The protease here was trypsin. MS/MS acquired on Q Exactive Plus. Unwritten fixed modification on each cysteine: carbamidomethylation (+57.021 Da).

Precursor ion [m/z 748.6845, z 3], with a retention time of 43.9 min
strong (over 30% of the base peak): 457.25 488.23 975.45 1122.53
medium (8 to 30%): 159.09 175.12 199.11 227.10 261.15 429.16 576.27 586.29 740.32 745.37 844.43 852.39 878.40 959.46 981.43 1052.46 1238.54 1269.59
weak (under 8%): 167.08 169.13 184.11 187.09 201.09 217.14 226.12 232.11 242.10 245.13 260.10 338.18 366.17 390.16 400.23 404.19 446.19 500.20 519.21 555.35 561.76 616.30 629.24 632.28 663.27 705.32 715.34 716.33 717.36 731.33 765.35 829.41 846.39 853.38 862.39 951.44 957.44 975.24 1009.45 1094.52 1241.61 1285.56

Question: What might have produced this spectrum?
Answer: IMYSHLVDYFPEYEGPQR
Probability correct: 0.99

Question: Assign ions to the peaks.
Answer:
175.12  y1 +R
400.23  y3 +PQ
457.25  y4 +G
586.29  y5 +E
878.40  y7 +EY
975.45  y8 +P
488.23  y8++
245.13  b2 +IM
632.28  b5 +YSH
745.37  b6 +L
844.43  b7 +V
959.46  b8 +D
1122.53  b9 +Y
561.76  b9++
1269.59  b10 +F
731.33  y6-H2O
366.17  y6-H2O++
957.44  y8-H2O
217.14  a2
1094.52  a9
199.11  internal PE-CO
226.12  internal PQ
227.10  internal PE
338.18  internal SHL
390.16  internal PEY

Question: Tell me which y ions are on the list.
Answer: y1, y3, y4, y5, y7 and y8.

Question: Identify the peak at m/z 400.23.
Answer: The m/z 400.23 peak is y3, meaning the last 3 residues (PQR), charge 1+.

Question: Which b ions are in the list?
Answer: b2, b5, b6, b7, b8, b9 and b10.

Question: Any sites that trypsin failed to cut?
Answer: No, none.